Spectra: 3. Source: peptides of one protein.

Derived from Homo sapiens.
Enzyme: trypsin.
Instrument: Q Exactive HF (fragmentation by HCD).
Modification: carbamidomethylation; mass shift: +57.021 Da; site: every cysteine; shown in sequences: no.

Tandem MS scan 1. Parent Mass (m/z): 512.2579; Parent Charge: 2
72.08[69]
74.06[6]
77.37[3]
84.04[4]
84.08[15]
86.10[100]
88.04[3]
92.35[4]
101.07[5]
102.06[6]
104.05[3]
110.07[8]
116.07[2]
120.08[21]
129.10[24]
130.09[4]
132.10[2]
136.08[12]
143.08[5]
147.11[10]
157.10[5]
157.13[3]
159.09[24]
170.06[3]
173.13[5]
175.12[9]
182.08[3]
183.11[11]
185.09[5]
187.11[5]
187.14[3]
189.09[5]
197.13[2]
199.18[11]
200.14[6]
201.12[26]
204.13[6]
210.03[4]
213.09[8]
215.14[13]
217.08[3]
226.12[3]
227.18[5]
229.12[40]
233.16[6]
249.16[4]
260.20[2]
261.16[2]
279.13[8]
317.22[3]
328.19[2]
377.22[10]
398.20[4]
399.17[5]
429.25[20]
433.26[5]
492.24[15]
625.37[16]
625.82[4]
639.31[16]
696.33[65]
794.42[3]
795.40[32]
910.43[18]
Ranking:
- LDVGFDTTR: near certain
Annotation: [(175.12, "y1"), (377.22, "y3"), (492.24, "y4"), (639.31, "y5"), (696.33, "y6"), (795.40, "y7"), (398.20, "y7++"), (910.43, "y8"), (229.12, "b2"), (328.19, "b3"), (201.12, "a2"), (129.10, "int(VG-CO)"), (157.10, "int(VG)"), (189.09, "int(DT-CO)"), (217.08, "int(DT)"), (72.08, "imm. V"), (74.06, "imm. T"), (86.10, "imm. L/I"), (88.04, "imm. D"), (120.08, "imm. F")]

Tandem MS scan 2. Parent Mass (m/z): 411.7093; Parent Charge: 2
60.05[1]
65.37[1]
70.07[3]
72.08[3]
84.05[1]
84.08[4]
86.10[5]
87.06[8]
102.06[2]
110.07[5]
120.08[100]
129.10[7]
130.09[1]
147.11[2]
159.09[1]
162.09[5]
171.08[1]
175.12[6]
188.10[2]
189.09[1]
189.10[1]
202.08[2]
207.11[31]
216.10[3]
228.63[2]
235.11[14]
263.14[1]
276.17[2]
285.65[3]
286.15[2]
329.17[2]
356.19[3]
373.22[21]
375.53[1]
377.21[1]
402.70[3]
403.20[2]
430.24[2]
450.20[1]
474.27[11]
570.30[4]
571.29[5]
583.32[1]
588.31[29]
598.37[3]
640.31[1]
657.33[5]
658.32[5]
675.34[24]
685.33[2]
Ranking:
- FSNTPTR: near certain
Annotation: [(175.12, "y1"), (276.17, "y2"), (373.22, "y3"), (474.27, "y4"), (588.31, "y5"), (675.34, "y6"), (235.11, "b2"), (450.20, "b4"), (356.19, "y3-NH3"), (228.63, "y4-H2O++"), (570.30, "y5-H2O"), (571.29, "y5-NH3"), (285.65, "y5-H2O++"), (286.15, "y5-NH3++"), (657.33, "y6-H2O"), (658.32, "y6-NH3"), (329.17, "y6-H2O++"), (207.11, "a2"), (402.70, "prec-H2O++"), (403.20, "prec-NH3++"), (188.10, "int(NT-CO)"), (202.08, "int(SN)"), (216.10, "int(NT)"), (60.05, "imm. S"), (70.07, "imm. P"), (87.06, "imm. N"), (120.08, "imm. F")]

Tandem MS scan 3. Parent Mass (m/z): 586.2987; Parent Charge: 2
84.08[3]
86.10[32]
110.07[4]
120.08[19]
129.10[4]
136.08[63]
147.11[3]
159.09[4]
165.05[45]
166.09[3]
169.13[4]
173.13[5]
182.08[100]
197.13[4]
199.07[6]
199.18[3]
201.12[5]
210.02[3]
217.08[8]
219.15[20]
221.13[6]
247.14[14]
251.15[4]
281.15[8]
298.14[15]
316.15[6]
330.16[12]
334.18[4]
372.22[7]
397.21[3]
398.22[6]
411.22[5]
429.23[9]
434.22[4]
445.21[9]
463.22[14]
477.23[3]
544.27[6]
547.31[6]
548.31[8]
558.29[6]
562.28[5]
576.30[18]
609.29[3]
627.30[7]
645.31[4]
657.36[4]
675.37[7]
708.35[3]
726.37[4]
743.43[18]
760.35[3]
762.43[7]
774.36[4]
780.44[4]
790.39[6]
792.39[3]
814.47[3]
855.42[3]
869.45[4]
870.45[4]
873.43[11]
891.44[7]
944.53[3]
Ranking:
- FVSEIVDTVY: near certain
Annotation: [(182.08, "y1"), (281.15, "y2"), (247.14, "b2"), (334.18, "b3"), (463.22, "b4"), (576.30, "b5"), (675.37, "b6"), (790.39, "b7"), (891.44, "b8"), (445.21, "b4-H2O"), (558.29, "b5-H2O"), (657.36, "b6-H2O"), (873.43, "b8-H2O"), (219.15, "a2"), (548.31, "a5"), (173.13, "int(TV-CO)"), (199.07, "int(SE-H2O)"), (201.12, "int(TV)"), (217.08, "int(SE)"), (298.14, "int(VSE-H2O)"), (316.15, "int(VSE)"), (330.16, "int(SEI)"), (429.23, "int(VSEI)"), (86.10, "imm. L/I"), (120.08, "imm. F"), (136.08, "imm. Y")]

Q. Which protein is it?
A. Collagen alpha-3(VI) chain (COL6A3, P12111).